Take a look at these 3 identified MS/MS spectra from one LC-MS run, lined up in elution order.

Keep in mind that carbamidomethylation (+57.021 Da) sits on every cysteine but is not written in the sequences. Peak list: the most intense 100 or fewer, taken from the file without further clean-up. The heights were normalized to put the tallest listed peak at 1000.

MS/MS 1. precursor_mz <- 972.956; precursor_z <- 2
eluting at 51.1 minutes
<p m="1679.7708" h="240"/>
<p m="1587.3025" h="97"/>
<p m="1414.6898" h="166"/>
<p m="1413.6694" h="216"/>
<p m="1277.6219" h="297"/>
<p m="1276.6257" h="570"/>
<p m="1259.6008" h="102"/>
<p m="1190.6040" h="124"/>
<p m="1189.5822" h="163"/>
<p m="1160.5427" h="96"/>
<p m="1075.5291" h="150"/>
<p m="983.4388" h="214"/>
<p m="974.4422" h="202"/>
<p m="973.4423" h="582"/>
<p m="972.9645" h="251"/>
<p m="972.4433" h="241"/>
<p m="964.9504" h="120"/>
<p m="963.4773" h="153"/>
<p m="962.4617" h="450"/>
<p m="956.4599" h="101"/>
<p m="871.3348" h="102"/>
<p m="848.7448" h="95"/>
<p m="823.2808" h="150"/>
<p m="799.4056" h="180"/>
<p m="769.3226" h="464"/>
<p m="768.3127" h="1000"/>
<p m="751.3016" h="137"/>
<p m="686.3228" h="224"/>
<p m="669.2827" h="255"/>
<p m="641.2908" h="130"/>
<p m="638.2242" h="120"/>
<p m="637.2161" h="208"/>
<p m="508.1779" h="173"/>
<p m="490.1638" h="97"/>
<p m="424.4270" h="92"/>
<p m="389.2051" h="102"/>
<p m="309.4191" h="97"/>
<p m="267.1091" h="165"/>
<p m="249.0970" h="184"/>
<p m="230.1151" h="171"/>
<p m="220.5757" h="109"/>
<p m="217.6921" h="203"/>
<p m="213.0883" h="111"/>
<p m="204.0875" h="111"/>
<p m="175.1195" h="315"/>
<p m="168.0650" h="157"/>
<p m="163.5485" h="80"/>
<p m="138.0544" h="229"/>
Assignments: 1276.6257 -> y11 | 962.4617 -> y8 | 175.1195 -> y1 | 1277.6219 -> y11 isotope | 669.2827 -> b6 | 686.3228 -> y6 | 1413.6694 -> y12 | 983.4388 -> b9 | 799.4056 -> y7 | 1189.5822 -> y10 | 641.2908 -> a6 | 1259.6008 -> b11
Proposed peptide: SVDTEHSNIYLQNGPDR
Reliability: 90%
Molecular formula: C81H125N25O31
Calculated monoisotopic mass: 1943.8973 Da
Matched intensity: 31%
Protein: Ceruloplasmin (CP, P00450)
Organism: Homo sapiens
Stretches of unproven order: S1-E5, N8-I9, Q12-D16

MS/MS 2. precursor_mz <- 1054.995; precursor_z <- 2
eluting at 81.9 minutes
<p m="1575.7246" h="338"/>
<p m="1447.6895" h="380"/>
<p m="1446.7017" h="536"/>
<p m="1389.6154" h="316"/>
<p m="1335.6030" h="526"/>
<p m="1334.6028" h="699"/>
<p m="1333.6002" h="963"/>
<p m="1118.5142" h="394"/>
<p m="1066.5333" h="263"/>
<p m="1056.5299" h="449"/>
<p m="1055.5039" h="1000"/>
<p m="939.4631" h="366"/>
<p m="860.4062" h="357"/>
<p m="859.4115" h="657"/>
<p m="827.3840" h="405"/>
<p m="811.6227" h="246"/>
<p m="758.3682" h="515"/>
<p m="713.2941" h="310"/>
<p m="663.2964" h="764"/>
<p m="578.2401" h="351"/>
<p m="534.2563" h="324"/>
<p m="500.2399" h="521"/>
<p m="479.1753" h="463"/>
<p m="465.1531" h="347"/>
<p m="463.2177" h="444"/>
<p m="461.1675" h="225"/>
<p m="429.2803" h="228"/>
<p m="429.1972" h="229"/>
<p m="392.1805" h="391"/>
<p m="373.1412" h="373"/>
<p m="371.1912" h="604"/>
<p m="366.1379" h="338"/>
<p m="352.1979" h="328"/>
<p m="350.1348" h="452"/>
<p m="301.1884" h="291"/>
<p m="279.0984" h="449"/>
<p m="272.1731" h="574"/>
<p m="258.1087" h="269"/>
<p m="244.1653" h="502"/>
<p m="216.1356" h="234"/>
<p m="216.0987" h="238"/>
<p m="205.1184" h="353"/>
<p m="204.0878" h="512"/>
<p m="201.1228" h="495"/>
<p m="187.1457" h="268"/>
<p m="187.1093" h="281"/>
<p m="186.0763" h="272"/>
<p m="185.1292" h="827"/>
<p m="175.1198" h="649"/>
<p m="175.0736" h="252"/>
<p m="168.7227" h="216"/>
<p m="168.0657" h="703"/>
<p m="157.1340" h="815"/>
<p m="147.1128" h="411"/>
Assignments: 1333.6002 -> y12 | 185.1292 -> b2 | 157.1340 -> a2 | 663.2964 -> b6 | 1334.6028 -> y12 isotope | 859.4115 -> y8 | 1446.7017 -> y13 | 1335.6030 -> y12 2nd isotope | 758.3682 -> y7 | 479.1753 -> internal YDAE | 350.1348 -> internal YDA | 463.2177 -> b4 | 1118.5142 -> y10 | 392.1805 -> internal LYD | 205.1184 -> y2 | 1575.7246 -> y14 | 352.1979 -> internal THI | 534.2563 -> b5 | 187.1093 -> y2-H2O | 429.1972 -> internal DAEL
Proposed peptide: ALYDAELSQMQTHISDTSV
Reliability: 99%
Molecular formula: C89H141N23O34S
Calculated monoisotopic mass: 2107.9732 Da
Matched intensity: 43%
Stretches of unproven order: A1-L2, Y3-D4, S8-Q9, M10-Q11, H13-T17, S18-V19

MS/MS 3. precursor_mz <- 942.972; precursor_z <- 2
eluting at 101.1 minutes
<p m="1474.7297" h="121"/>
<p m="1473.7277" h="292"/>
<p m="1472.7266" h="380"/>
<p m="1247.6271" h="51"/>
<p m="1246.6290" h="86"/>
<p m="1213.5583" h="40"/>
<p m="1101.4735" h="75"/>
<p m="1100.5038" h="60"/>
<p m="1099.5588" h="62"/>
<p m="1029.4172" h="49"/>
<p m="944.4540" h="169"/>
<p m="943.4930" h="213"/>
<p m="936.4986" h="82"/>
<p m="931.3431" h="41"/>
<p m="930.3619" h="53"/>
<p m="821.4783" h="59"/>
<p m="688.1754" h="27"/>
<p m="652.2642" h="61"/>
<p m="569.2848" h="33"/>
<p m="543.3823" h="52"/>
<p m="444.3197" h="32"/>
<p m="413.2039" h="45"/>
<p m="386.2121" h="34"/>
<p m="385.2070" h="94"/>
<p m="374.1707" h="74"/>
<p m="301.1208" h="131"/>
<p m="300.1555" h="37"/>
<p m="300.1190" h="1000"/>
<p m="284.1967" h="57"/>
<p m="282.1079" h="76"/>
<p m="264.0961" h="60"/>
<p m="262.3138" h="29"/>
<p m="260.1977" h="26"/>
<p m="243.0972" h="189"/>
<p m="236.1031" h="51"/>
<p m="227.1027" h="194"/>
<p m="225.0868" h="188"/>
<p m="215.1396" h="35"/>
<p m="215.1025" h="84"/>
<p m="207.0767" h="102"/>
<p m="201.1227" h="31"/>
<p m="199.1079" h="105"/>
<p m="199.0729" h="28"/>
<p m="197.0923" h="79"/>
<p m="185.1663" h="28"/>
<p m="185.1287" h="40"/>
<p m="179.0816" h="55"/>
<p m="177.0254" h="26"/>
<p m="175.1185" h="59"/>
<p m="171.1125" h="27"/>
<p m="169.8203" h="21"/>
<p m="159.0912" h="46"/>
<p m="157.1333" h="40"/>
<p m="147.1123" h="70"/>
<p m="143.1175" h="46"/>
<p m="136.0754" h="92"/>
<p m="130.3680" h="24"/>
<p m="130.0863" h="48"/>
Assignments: 300.1190 -> b3 | 1472.7266 -> y12 | 1473.7277 -> y12 isotope | 227.1027 -> internal PE | 243.0972 -> b2 | 225.0868 -> b2-H2O | 301.1208 -> b3 isotope | 1474.7297 -> y12 2nd isotope | 199.1079 -> internal PE-CO | 385.2070 -> a4 | 136.0754 -> imm(Y) | 1246.6290 -> y10 | 215.1025 -> a2 | 936.4986 -> y8 | 282.1079 -> b3-H2O | 374.1707 -> internal PEF | 147.1123 -> y1 | 1099.5588 -> y9 | 652.2642 -> internal PEFYD | 821.4783 -> y7 | 284.1967 -> internal VAL | 543.3823 -> y5 | 1247.6271 -> y10 isotope | 130.0863 -> y1-NH3 | 143.1175 -> internal GI-CO | 413.2039 -> b4 | 157.1333 -> internal AL-CO | 185.1287 -> internal AL | 386.2121 -> a4 isotope | 444.3197 -> y4 | 171.1125 -> internal GI | 260.1977 -> y2
Proposed peptide: (ac)-EAGIPEFYDYDVALIK
Reliability: 85%
Molecular formula: C89H129N17O28
Calculated monoisotopic mass: 1883.9193 Da
Matched intensity: 73%
Protein: Complement factor B (CFB, P00751)
Organism: Homo sapiens
Stretches of unproven order: E1-A2, P5-E6, Y10-D11, A13-L14

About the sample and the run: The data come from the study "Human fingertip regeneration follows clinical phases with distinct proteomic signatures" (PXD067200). The biological source of the sample is Homo sapiens. Human fingertip amputations were treated with a silicone finger cap with a reservoir from which wound fluid was collected at regular intervals during regeneration. Wound fluid proteomes were profiled by gel-based LC-MS/MS to characterize four clinically defined regeneration phases (coagulation, hypergranulation, proliferation, epithelialization). Each wound fluid sample was separated on a gel and cut into several regions that were measured separately. Wound fluid proteins separated by gel; gel regions excised, reduced, alkylated, in-gel trypsin digested; retention time peptide standards spiked; nano-LC with trap column, 90 min gradient; Q Exactive HF data-dependent acquisition, label-free. Sample conditions: material: wound fluid; clinical group: fingertip amputation wound; treatment: silicone finger cap. Enzyme used for proteolysis: trypsin. Run on Q Exactive HF.